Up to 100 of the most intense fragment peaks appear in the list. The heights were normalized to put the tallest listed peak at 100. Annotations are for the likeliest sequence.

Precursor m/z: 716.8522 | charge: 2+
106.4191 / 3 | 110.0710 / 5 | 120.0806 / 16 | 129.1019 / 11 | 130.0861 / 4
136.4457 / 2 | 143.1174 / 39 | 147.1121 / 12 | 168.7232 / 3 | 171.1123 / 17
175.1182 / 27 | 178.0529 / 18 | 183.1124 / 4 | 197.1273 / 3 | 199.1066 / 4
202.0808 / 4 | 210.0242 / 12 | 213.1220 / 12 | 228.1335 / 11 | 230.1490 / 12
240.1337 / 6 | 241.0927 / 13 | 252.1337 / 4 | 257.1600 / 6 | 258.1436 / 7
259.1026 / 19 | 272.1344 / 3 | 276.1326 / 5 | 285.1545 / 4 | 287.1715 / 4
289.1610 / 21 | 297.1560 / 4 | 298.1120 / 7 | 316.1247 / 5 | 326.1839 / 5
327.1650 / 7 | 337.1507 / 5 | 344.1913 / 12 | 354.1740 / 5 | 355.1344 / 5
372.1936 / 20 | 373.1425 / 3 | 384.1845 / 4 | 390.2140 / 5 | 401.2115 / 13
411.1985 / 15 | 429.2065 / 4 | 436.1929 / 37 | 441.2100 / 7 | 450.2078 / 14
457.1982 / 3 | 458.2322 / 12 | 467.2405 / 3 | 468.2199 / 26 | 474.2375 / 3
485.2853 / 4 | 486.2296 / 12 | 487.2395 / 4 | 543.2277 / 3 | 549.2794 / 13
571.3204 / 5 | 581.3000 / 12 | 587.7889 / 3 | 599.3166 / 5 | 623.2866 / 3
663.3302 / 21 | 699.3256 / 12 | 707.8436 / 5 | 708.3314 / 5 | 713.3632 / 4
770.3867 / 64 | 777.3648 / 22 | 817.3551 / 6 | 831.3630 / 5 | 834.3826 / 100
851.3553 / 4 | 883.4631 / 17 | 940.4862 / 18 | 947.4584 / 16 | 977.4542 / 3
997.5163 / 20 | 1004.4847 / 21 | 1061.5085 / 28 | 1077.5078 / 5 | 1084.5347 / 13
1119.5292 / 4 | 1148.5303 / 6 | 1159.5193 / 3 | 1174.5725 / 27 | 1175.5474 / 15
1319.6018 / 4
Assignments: {"a2": 143.1174, "b2": 171.1123, "y1": 175.1182, "GGS internal": 202.0808, "b3": 228.1335, "a4": 257.1600, "GGGS internal": 259.1026, "y2-17": 272.1344, "b4": 285.1545, "y2": 289.1610, "a5": 344.1913, "b5-18": 354.1740, "b5": 372.1936, "a6": 401.2115, "b6-18": 411.1985, "b6": 429.2065, "y3": 436.1929, "a7": 458.2322, "b7-18": 468.2199, "y8^2+": 474.2375, "b7": 486.2296, "y4": 549.2794, "a8": 571.3204, "b8-18": 581.3000, "b8": 599.3166, "y13-17^2+": 623.2866, "y5": 663.3302, "p-18^2+": 707.8436, "p-17^2+": 708.3314, "y6-64": 713.3632, "b10": 770.3867, "y6": 777.3648, "y7-17": 817.3551, "y7": 834.3826, "y9-64": 940.4862, "y8": 947.4584, "b12": 997.5163, "y9": 1004.4847, "y10": 1061.5085, "y11": 1148.5303, "y14": 1319.6018}
Best hit: LGGGSGGLGNNIM(ox)NR 0.99
Mods: oxidation on M13; Formula: C56H97N21O21S; Monoisotopic mass: 1431.6889 Da; Cleavages seen: 14 of 14

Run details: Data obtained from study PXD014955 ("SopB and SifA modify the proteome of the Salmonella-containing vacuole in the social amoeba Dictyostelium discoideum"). The study's record names Dictyostelium discoideum and Salmonella enterica subsp. enterica serovar Typhimurium str. 14028S. Sample conditions: fraction: gel slice 3. The protease used was trypsin. Instrument: Q Exactive, HCD.